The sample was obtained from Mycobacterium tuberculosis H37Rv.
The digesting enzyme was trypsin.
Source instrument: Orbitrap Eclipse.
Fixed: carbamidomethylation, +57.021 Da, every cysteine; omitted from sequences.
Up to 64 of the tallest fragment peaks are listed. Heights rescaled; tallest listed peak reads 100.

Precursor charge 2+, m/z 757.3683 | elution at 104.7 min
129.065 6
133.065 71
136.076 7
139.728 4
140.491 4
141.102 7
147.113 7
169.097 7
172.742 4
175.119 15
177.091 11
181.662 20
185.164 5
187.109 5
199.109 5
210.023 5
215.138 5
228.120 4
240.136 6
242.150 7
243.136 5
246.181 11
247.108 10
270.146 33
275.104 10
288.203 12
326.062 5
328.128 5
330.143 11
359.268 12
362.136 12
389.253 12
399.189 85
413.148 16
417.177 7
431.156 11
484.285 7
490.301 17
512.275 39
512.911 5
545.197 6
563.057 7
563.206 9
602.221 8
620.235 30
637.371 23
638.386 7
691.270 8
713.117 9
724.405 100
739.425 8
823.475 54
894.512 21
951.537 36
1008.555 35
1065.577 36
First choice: (pyro)-QYSSGGGAVSFTTLR
Est. probability: 0.99
Other possibilities: none
Chemical formula: C66H100N18O23 | Monoisotopic mass: 1512.7209 Da | Precursor mass error: +0.8 ppm | Share of listed intensity explained: 53% | Cleavages seen: 13 of 14 | Protein: Uncharacterized protein Rv1836c (Rv1836c, P9WLQ9)
Fragment matches:
int GA 129.065
Imm-Y 136.076
int VS-H2O 169.097
y1 175.119
int VS 187.109
int TL 215.138
a2 247.108
b2 275.104
y2 288.203
b3 362.136
y3 389.253
b4-H2O 431.156
y4 490.301
b6-H2O 545.197
b6 563.206
b7-H2O 602.221
b7 620.235
y5 637.371
b8 691.270
y6 724.405
y7 823.475
y8 894.512
y9 951.537
y10 1008.555
y11 1065.577